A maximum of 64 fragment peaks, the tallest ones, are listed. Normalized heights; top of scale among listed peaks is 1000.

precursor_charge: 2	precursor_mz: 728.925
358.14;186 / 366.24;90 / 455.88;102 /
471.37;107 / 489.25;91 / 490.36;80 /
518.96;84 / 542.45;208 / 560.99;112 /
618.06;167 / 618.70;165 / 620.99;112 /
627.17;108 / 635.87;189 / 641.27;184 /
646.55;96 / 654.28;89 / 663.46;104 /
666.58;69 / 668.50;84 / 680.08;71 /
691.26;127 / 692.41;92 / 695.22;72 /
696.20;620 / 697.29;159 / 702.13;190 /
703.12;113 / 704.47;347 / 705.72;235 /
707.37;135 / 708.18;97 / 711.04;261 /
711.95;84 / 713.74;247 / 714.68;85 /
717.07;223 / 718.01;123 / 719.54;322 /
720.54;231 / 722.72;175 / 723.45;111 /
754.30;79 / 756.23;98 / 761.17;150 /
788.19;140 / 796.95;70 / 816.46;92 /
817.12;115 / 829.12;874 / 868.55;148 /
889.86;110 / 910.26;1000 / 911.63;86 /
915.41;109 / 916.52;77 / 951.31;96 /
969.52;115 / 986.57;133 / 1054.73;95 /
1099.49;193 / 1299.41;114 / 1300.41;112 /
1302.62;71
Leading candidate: (tmt)-QLAVLNVSNNR, high, 99%
Modified residues: a TMT 6/10/11-plex tag on the N-terminus
Cleavages seen: 7 of 10
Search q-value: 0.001
Assigned peaks:
816.46 → y7
915.41 → y8
986.57 → y9
1099.49 → y10
358.14 → b1
471.37 → b2
542.45 → b3
641.27 → b4
754.30 → b5
868.55 → b6
1054.73 → b8
969.52 → y9-NH3
719.54 → parent-H2O^2+
916.52 → y8 isotope

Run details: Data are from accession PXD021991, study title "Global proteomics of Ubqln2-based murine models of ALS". Organisms in this study: Homo sapiens and Mus musculus. Sample details: material: hippocampus; tmt channels: Ubqln2 knockout and wild type littermates mixed; method: TMT10-plex SPS-MS3, Orbitrap Fusion; fraction: 1. enzyme=trypsin. The peptide ions were fragmented by CID. Expect fragment mass errors of up to 0.5 m/z.